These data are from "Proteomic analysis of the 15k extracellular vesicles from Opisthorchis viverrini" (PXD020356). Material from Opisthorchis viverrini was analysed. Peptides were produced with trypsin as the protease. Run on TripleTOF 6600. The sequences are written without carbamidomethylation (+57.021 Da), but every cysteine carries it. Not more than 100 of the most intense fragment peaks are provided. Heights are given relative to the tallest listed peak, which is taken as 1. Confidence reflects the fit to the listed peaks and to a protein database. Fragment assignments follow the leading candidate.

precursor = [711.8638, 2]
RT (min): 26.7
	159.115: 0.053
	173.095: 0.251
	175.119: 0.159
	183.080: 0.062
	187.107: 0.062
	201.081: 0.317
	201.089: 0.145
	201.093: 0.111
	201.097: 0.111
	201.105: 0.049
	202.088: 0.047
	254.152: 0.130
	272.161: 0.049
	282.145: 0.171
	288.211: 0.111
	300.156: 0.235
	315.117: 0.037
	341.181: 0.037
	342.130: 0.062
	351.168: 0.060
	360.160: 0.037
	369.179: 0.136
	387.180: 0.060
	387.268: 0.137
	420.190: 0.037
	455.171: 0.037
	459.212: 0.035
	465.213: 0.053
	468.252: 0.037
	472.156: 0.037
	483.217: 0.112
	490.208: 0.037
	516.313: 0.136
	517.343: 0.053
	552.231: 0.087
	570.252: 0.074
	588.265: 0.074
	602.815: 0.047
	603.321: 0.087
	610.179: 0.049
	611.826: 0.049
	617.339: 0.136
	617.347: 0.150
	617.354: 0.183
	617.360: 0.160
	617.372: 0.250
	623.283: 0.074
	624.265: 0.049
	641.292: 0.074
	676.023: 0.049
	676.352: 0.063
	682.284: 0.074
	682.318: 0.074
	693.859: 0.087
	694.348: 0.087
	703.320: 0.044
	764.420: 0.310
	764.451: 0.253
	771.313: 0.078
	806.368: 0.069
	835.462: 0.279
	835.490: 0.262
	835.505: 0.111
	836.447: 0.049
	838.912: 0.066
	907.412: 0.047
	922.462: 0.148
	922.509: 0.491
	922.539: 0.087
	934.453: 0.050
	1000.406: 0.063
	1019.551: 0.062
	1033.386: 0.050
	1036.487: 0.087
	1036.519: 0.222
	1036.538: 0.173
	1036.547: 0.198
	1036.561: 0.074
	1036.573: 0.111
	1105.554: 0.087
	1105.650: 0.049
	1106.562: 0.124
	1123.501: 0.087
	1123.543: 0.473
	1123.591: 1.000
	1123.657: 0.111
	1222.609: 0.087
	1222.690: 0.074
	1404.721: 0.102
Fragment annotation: 175.119 = y1 | 387.268 = y3 | 516.313 = y4 | 617.360 = y5 | 764.420 = y6 | 835.462 = y7 | 922.509 = y8 | 1036.538 = y9 | 1123.591 = y10 | 611.826 = y11++ | 201.089 = b2 | 300.156 = b3 | 387.180 = b4 | 588.265 = b6 | 806.368 = b8 | 907.412 = b9 | 1105.554 = y10-H2O | 1106.562 = y10-NH3 | 602.815 = y11-H2O++ | 603.321 = y11-NH3++ | 183.080 = b2-H2O | 282.145 = b3-H2O | 369.179 = b4-H2O | 483.217 = b5-H2O | 570.252 = b6-H2O | 641.292 = b7-H2O | 173.095 = a2 | 272.161 = a3 | 187.107 = int VS | 420.190 = int NSAF
Best candidate: EAVSNSAFTEVLR (very strong, 99%)
Molecular formula: C61H99N17O22 | Precursor mass error: -1.4 ppm | Matched intensity: 46% | Backbone bonds with an ion: 10 of 12 | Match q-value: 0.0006 | Protein's organism: Opisthorchis viverrini | Measured neutral mass: 1421.713 Da | Residues whose order the peaks leave open: E1-A2, V11-L12